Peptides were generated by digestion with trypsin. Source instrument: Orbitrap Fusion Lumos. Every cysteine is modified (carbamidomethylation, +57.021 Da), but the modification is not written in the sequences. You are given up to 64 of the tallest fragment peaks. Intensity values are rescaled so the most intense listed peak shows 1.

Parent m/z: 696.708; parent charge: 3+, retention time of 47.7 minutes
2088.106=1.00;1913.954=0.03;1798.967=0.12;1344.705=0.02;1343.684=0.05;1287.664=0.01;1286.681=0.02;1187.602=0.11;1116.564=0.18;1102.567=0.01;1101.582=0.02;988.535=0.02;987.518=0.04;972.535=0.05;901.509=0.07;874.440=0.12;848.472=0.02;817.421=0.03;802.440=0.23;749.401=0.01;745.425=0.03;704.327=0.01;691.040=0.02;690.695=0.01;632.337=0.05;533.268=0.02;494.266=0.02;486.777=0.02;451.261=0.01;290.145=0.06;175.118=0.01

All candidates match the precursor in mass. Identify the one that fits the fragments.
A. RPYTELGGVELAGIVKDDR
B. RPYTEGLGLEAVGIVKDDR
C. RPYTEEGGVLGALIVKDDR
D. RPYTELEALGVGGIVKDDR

Final answer: B, RPYTEGLGLEAVGIVKDDR.

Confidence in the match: very strong, 99%
Assigned peaks: 175.118 y1 | 290.145 y2 | 451.261 y8^2 | 486.777 y9^2 | 494.266 b9^2 | 533.268 y4 | 632.337 y5 | 690.695 precursor-H2O^3 | 691.040 precursor-NH3^3 | 704.327 b6 | 745.425 y6 | 802.440 y7 | 817.421 b7 | 874.440 b8 | 901.509 y8 | 972.535 y9 | 987.518 b9 | 1101.582 y10 | 1116.564 b10 | 1187.602 b11 | 1286.681 b12 | 1343.684 b13 | 1798.967 b17 | 2088.106 precursor